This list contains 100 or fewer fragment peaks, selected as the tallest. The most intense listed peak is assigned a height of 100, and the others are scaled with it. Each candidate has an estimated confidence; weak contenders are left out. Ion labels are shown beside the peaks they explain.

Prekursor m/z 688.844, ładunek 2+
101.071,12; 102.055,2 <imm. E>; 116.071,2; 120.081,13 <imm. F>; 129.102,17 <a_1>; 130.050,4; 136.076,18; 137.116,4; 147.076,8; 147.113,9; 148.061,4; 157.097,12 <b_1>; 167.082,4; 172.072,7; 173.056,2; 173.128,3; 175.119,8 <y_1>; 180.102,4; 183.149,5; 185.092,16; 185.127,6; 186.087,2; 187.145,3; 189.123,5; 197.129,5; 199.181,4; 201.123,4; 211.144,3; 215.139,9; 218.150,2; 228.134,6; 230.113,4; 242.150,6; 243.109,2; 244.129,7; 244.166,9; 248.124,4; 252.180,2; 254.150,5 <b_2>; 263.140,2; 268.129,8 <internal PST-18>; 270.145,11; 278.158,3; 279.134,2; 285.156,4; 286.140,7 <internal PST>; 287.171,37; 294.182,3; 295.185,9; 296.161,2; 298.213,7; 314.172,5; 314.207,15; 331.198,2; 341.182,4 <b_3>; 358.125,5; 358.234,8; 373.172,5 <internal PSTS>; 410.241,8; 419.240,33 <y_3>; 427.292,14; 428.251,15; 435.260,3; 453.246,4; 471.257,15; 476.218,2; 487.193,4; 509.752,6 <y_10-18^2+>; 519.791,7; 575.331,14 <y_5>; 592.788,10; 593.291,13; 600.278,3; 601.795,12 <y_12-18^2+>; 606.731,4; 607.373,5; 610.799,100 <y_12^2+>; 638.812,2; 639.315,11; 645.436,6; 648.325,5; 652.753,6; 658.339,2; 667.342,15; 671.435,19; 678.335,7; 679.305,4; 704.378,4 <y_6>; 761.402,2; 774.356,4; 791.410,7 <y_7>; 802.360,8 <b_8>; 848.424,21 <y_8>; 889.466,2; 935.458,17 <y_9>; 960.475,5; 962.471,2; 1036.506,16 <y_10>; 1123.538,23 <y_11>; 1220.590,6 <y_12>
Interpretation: (carb)-LPSTSGSEGVPFR - high
PTMs: carbamylation on the N-terminus | Elemental formula: C59H93N17O21 | Share of listed intensity explained: 41% | Bonds covered: 10 of 12 | Protein: Ephrin type-A receptor 2 (EPHA2, P29317) | Neutral mass: 1375.673 Da | Order not shown by the fragments: G9-V10, P11-F12

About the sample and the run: Sample species: Homo sapiens. Sample conditions: material: cells; strain: 143B.TK- and its rho0 derivative (mixed); method: SILAC labelling, Q Exactive; silac mix: rho0 cells versus parental 143B.TK- cells. The digesting enzyme was trypsin. Fragment ions were generated by HCD.